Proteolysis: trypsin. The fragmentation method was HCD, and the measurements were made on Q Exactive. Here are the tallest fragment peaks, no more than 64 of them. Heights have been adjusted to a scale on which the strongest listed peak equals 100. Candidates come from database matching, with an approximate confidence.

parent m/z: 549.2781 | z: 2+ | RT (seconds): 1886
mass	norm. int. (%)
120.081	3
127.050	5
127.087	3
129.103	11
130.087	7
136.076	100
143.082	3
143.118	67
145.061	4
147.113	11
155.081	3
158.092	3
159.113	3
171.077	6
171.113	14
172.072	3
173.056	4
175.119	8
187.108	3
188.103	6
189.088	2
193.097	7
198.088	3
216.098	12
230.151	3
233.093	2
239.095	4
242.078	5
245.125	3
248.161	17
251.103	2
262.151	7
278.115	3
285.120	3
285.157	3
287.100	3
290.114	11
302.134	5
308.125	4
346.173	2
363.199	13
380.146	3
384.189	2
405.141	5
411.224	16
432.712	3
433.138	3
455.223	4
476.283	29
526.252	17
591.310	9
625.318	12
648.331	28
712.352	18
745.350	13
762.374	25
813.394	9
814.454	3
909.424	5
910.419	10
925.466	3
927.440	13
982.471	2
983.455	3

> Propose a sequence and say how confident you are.
GLNTSVDYTK (prob. 99%)

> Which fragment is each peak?
147.11 → y(1)+
248.16 → y(2)+
411.22 → y(3)+
526.25 → y(4)+
625.32 → y(5)+
712.35 → y(6)+
813.39 → y(7)+
927.44 → y(8)+
171.11 → b(2)+
285.16 → b(3)+
129.10 → y(1)-H2O+
130.09 → y(1)-NH3+
230.15 → y(2)-H2O+
909.42 → y(8)-H2O+
910.42 → y(8)-NH3+
455.22 → b(5)-H2O+
143.12 → a(2)+
159.11 → int(SV-CO)
171.08 → int(TS-H2O)
187.11 → int(SV)
188.10 → int(NT-CO)
189.09 → int(TS)
198.09 → int(NT-H2O)
216.10 → int(NT)
302.13 → int(SVD)
380.15 → int(DYT)
136.08 → imm(Y)

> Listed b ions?
b2 and b3.

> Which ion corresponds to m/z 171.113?
m/z 171.113 = b(2)+; the first 2 residues (GL), charge 1+.

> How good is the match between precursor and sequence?
We calculate m/z 549.2773, so the error is +1.5 ppm.

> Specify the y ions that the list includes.
y1, y2, y3, y4, y5, y6, y7 and y8.